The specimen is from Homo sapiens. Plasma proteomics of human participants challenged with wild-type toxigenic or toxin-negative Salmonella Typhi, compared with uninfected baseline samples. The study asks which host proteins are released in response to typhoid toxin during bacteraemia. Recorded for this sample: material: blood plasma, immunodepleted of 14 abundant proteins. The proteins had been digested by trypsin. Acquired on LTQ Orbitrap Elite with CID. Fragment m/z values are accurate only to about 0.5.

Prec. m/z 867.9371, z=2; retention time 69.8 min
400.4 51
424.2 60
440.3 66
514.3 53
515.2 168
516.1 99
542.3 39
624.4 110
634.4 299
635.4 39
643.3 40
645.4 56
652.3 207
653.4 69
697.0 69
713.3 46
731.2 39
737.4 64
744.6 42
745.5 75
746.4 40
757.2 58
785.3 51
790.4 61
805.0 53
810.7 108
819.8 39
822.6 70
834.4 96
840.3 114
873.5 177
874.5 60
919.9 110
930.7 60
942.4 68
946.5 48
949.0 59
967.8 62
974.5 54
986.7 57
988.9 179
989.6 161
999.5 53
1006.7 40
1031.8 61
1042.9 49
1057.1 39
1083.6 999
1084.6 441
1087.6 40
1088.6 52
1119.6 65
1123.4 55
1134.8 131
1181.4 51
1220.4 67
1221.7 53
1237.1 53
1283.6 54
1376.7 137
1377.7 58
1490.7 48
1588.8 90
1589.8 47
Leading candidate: GVGWS[+27.9949]HPLPQC[+57.0215]EIVK (50%) or [+27.9949]-GVGWSHPLPQC[+57.0215]EIVK (40%)
These differ only in where the modification sits.
Source protein: C4b-binding protein alpha chain (C4BPA, P04003)
Residues: 160-174
Measured neutral mass: 1733.860 Da
Explained peaks for the leading candidate:
1083.6,y9
1084.6,y9 isotope
634.4,b6-H2O
652.3,b6
873.5,y7
515.2,b5
1376.7,b12
624.4,a6
834.4,a8
1588.8,b14
653.4,b6 isotope
874.5,y7 isotope
1377.7,b12 isotope
986.7,y8
400.4,b4
1589.8,b14 isotope
1087.6,b10
635.4,b6-H2O isotope
542.3,y9++